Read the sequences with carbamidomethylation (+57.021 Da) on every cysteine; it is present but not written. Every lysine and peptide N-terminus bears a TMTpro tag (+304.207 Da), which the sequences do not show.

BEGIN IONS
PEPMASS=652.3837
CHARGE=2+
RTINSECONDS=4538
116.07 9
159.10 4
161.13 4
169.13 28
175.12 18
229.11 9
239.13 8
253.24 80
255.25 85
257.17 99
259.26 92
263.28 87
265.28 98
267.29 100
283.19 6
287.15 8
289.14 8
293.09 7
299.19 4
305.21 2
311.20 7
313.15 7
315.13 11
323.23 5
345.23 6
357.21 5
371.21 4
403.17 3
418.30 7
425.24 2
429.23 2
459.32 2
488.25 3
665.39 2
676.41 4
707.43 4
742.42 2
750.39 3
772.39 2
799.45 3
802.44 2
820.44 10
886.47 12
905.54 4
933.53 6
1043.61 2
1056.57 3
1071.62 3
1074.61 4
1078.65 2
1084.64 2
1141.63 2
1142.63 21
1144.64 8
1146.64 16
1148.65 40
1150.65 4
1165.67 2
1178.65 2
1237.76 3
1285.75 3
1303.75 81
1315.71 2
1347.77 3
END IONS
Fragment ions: {"175.12": "y1 +R", "742.42": "y8", "799.45": "y9 +G", "886.47": "y10 +S", "418.30": "b1 +L", "820.44": "b7", "933.53": "b8 +I", "802.44": "b7-H2O", "305.21": "cleaved tag"}
Shortlist:
1. LSGGGSGIPVR (90%)
Modifications: only the fixed ones | Elemental formula: C50[13C]7H99N15[15N]2O17 | Calculated mass: 1302.7580 Da | Intensity explained: 6% | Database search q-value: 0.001 | From protein: Alpha-N-acetylglucosaminidase (Naglu, G3HLX3) | Location: 65-75 | Measured neutral mass: 1302.753 Da | Order not shown by the fragments: G4-G7, P9-V10

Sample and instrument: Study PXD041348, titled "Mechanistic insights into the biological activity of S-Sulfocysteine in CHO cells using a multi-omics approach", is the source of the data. The sample material stems from Cricetulus griseus. Sample details: run type: fraction series; strain: CHO-K1 GS; material: cells; extract: tryptic peptides, high pH reversed-phase fraction; fraction: fraction 3. The protein sample was treated with trypsin for digestion. Instrument of acquisition: timsTOF Pro.